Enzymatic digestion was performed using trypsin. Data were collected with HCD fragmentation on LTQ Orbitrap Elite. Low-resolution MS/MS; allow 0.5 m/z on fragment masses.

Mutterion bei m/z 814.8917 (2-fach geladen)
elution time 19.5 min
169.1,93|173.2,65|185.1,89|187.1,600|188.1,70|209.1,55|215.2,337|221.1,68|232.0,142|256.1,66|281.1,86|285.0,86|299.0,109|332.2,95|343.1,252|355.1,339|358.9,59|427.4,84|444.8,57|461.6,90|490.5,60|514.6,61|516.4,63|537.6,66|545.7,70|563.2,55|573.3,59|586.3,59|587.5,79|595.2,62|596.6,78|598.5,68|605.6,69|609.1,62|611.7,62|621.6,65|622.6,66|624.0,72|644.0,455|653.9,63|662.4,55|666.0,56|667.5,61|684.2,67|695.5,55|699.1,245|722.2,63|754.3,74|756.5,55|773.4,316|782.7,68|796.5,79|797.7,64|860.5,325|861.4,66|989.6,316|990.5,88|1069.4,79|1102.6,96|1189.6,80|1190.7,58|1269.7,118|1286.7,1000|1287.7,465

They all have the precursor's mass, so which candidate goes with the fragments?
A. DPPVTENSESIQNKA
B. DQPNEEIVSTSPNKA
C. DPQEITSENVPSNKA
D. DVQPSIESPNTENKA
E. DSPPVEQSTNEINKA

D; DVQPSIESPNTENKA. Matched b and y ion counts: 3 for A, 3 for B, 3 for C, 12 for D and 2 for E.

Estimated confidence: 99%
Peaks accounted for:
ion	m/z
y12	1286.7
a2	187.1
y12 13C	1287.7
y12++	644.0
b2	215.2
y8	860.5
y7	773.4
y9	989.6
b3	343.1
y13-H2O++	699.1
y12-NH3 or a12	1269.7
y10	1102.6
y3	332.2
y9 13C	990.5
y11	1189.6
y8 13C	861.4
y11 13C	1190.7